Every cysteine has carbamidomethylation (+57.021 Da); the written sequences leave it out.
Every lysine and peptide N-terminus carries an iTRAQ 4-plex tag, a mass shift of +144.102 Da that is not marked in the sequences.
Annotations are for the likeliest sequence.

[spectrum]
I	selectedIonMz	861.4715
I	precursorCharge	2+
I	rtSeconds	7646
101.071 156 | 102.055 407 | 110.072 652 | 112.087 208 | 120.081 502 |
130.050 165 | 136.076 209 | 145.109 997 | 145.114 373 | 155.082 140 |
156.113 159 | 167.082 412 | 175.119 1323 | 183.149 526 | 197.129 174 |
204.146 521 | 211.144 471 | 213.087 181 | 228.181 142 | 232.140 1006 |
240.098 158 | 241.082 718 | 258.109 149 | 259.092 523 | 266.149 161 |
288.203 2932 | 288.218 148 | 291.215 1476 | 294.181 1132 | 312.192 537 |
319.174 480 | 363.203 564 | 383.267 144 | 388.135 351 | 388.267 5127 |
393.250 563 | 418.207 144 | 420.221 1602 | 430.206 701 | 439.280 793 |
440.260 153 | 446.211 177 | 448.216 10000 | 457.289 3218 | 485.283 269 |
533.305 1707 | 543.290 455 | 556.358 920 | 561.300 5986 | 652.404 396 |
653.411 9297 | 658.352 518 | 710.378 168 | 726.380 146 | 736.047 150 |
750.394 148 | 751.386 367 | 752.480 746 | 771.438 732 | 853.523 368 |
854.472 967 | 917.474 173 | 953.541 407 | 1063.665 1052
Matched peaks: 291.215 [y1 +K] | 388.267 [y2 +P] | 751.386 [y5 +PVS(ph)] | 232.140 [b1 +S] | 319.174 [b2 +S] | 448.216 [b3 +E] | 561.300 [b4 +L] | 658.352 [b5 +P] | 771.438 [b6 +L] | 457.289 [y3-H3PO4] | 556.358 [y4-H3PO4] | 653.411 [y5-H3PO4] | 752.480 [y6-H3PO4] | 853.523 [y7-H3PO4] | 1063.665 [y9-H3PO4] | 430.206 [b3-H2O] | 543.290 [b4-H2O] | 854.472 [b7-H2O] | 953.541 [b8-H2O] | 204.146 [a1] | 420.221 [a3] | 533.305 [a4] | 183.149 [internal LP-CO] | 197.129 [internal VP] | 211.144 [internal LP] | 294.181 [internal PLT-H2O] | 312.192 [internal PLT] | 102.055 [imm E] | 145.109 [tag ion]
Candidate: SSELPLTVPVS(ph)PK
P(correct): 0.99
Could also be: nothing close
Calculated mass: 1720.9256 Da
Bond coverage: 9 of 12
Source protein: Targeting protein for Xklp2 (Tpx2, A2APB8)
Taxon: Mus musculus
Precursor neutral mass: 1720.928 Da
Residues the ladder does not order: T7-V8, P9-S11

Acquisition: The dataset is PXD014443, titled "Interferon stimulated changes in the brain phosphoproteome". Source species: Mus musculus. Sample details: material: primary astrocytes; extract: singly phosphorylated peptides; fraction: 2. Proteolysis: trypsin. Mass spectrometer used: Q Exactive.